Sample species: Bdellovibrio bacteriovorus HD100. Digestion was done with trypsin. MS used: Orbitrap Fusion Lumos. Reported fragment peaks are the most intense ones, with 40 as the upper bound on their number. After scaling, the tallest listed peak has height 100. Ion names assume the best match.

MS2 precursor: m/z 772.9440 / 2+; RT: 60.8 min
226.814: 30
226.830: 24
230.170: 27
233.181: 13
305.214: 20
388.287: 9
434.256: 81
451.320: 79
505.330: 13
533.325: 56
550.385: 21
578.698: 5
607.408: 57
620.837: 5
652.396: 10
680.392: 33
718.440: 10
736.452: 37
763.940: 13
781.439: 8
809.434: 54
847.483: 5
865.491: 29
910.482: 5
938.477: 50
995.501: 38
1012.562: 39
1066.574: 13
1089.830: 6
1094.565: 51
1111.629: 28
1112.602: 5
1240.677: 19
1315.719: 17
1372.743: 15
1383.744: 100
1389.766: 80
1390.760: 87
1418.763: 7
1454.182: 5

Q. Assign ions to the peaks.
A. 305.214 is whole tag | 434.256 is b1 | 451.320 is y1 | 505.330 is a2 | 533.325 is b2 | 550.385 is y2 | 607.408 is y3 | 652.396 is a3 | 680.392 is b3 | 718.440 is y4-18 | 736.452 is y4 | 763.940 is precursor-18(2+) | 781.439 is a4 | 809.434 is b4 | 847.483 is y5-18 | 865.491 is y5 | 910.482 is a5 | 938.477 is b5 | 995.501 is b6 | 1012.562 is y6 | 1066.574 is a7 | 1094.565 is b7 | 1111.629 is y7

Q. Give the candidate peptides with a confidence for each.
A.
  [+304.2071]-EVFEEGVK[+304.2071] 0.99

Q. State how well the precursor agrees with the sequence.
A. From the calculated m/z, 772.9444, an error of -0.6 ppm follows.

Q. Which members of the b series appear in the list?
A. b1, b2, b3, b4, b5, b6 and b7.

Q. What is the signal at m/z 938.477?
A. Peak at m/z 938.477, assigned b5: the first 5 residues (EVFEE), charge 1+.